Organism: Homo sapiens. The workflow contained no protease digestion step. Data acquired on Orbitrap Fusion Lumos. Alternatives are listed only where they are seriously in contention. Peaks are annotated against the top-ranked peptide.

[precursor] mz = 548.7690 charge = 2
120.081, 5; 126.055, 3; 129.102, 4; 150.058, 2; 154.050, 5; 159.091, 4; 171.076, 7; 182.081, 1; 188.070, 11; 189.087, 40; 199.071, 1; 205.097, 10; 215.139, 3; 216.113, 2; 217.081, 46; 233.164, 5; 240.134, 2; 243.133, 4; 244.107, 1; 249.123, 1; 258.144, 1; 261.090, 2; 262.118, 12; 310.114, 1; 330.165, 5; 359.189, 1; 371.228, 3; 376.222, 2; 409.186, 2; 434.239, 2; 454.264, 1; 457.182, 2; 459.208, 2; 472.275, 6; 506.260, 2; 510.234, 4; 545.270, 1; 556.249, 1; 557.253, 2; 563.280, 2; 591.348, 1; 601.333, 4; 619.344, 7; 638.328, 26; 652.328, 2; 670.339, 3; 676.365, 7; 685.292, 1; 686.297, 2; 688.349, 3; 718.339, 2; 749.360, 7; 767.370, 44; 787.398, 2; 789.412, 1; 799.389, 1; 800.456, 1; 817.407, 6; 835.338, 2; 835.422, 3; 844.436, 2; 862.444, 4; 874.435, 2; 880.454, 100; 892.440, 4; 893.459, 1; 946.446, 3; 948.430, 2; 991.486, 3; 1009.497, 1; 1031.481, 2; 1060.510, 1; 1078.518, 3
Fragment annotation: 205.097 y1 +W | 262.118 y2 +G | 409.186 y3 +F | 510.234 y4 +T | 638.328 y5 +K | 767.370 y6 +E | 880.454 y7 +L | 1009.497 y8 +E | 217.081 b2 +SE | 330.165 b3 +L | 459.208 b4 +E | 688.349 b6 +KT | 835.422 b7 +F | 892.440 b8 +G | 244.107 y2-H2O | 749.360 y6-H2O | 862.444 y7-H2O | 991.486 y8-H2O | 199.071 b2-H2O | 670.339 b6-H2O | 817.407 b7-H2O | 874.435 b8-H2O | 189.087 a2 | 215.139 internal-EL-CO | 240.134 internal-EK-H2O | 243.133 internal-EL | 249.123 internal-TF | 258.144 internal-EK | 359.189 internal-EKT | 371.228 internal-LEK | 434.239 internal-KTFG | 472.275 internal-LEKT | 506.260 internal-EKTF | 120.081 immonium F | 159.091 immonium W
Hits:
1) SELEKTFGW 99%
Modified residues: none; Molecular formula: C51H73N11O16; Calculated monoisotopic mass: 1095.5237 Da; Precursor mass error: -0.2 ppm; Share of listed intensity explained: 78%; Protein match: Nuclear body protein SP140 (SP140, Q13342); Protein positions: 100-108; Protein's organism: Homo sapiens; Order not shown by the fragments: none